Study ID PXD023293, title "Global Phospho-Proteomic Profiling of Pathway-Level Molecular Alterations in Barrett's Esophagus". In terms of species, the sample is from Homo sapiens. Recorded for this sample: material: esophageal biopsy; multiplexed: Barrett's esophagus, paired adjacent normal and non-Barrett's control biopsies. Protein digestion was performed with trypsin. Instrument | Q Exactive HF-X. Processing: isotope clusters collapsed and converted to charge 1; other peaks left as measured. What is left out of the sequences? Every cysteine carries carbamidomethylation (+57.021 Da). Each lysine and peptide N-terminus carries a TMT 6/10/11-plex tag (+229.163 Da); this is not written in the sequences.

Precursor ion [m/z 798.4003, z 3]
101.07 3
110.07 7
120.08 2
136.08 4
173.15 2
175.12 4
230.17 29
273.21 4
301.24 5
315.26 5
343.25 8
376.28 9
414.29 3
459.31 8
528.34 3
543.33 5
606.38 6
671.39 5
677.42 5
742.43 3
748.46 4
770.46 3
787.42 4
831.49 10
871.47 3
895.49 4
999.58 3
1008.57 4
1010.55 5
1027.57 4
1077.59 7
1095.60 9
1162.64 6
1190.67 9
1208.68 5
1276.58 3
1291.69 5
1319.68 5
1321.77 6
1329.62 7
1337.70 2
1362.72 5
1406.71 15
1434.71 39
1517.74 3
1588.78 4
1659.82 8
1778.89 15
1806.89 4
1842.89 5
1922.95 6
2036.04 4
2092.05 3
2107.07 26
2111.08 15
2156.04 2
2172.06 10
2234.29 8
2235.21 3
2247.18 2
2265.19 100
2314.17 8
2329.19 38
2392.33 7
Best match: LAEQAERYEDM[+15.9949]AAFM[+15.9949]K
Est. probability: 0.99
Other candidates: none found
Mods: oxidation on M11 and oxidation on M15; Chemical formula: C98[13C]8H167N23[15N]2O33S2; Monoisotopic mass: 2392.1809 Da; Precursor mass error: -0.7 ppm; Explained intensity: 36%; Source protein: 14-3-3 protein sigma (SFN, P31947); Precursor neutral mass: 2392.179 Da; Residues whose order the peaks leave open: Y8-E9, M11-M15
Peak identities:
  101.07 immonium Q
  120.08 immonium F
  136.08 immonium Y
  230.17 tag ion
  315.26 a1
  343.25 b1
  376.28 y1
  414.29 b2
  459.31 y2-CH4SO
  543.33 b3
  606.38 y3-CH4SO
  671.39 b4
  677.42 y4-CH4SO
  742.43 b5
  748.46 y5-CH4SO
  871.47 b6
  895.49 y6-CH4SO
  999.58 a7
  1010.55 b7-NH3
  1027.57 b7
  1291.69 a9
  1319.68 b9
  1406.71 a10
  1434.71 b10
  1517.74 b11-CH4SO
  1588.78 b12-CH4SO
  1659.82 b13-CH4SO
  1806.89 b14-CH4SO